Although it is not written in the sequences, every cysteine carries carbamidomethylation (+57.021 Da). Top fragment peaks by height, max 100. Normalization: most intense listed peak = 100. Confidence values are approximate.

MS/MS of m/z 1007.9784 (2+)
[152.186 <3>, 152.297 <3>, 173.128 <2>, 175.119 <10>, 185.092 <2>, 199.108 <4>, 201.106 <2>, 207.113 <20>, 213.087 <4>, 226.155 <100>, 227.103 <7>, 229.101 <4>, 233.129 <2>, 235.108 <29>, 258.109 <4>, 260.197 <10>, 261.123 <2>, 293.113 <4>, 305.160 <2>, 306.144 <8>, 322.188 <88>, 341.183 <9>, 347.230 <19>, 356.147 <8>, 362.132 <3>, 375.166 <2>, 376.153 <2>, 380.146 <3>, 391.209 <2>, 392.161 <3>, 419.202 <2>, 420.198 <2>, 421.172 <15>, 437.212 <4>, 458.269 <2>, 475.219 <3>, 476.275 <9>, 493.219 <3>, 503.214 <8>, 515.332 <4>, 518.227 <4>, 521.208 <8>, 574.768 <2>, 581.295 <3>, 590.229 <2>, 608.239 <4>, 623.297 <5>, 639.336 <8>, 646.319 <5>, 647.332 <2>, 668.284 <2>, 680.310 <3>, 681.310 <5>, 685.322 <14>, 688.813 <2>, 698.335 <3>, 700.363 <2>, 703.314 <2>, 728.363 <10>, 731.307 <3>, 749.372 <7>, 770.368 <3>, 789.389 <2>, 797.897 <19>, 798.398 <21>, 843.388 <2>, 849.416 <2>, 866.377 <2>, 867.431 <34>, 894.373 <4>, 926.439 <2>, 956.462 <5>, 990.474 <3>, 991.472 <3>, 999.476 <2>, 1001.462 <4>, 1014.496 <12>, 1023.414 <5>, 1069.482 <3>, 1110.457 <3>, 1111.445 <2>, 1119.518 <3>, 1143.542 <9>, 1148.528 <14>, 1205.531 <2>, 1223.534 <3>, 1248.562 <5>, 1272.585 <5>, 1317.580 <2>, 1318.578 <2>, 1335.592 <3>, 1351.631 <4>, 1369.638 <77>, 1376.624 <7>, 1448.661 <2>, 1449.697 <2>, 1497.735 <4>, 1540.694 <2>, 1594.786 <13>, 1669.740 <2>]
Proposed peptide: YAADPKPEEFPMYESLK [99%]
Modifications: none | Elemental formula: C93H135N19O29S | Monoisotopic mass: 2013.9394 Da | Mass error: +1.4 ppm | Share of listed intensity explained: 72% | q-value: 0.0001 | From protein: Phosphoglycerate mutase (PGLYM, Q3S2I9) | Position in protein: 143-159 | Organism: Bombyx mori
Fragment annotation: 185.092 is int DP-CO, 199.108 is int PE-CO, 201.106 is int PM-CO, 207.113 is a2, 213.087 is int DP, 226.155 is int PK, 227.103 is int PE, 229.101 is int PM, 235.108 is b2, 258.109 is int AAD, 260.197 is y2, 293.113 is int YE, 306.144 is b3, 341.183 is int DPK, 347.230 is y3, 356.147 is int PEE, 380.146 is int YES, 421.172 is b4, 476.275 is y4, 503.214 is int PEEF, 518.227 is b5, 521.208 is int PMYE, 574.768 is b10^2, 581.295 is int PKPEE, 608.239 is int PMYES, 623.297 is b11^2, 639.336 is y5, 646.319 is b6, 685.322 is y11^2, 688.813 is b12^2, 728.363 is int PKPEEF, 731.307 is int PEEFPM, 749.372 is y12^2, 789.389 is y13-NH3^2, 797.897 is y13^2, 798.398 is y13^2 13C, 849.416 is y7-H2O, 867.431 is y7, 926.439 is y16^2, 1001.462 is b9, 1014.496 is y8, 1143.542 is y9, 1148.528 is b10, 1272.585 is y10, 1351.631 is y11-H2O, 1369.638 is y11, 1376.624 is b12, 1497.735 is y12, 1594.786 is y13

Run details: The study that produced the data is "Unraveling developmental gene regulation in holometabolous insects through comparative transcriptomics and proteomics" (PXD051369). The sample is from Bombyx mori. Experimental condition: material: whole animal; time: egg, freshly laid (white); stage: egg. The protease used was trypsin. Peptides were fragmented with HCD and the spectra were recorded on Orbitrap Exploris 480.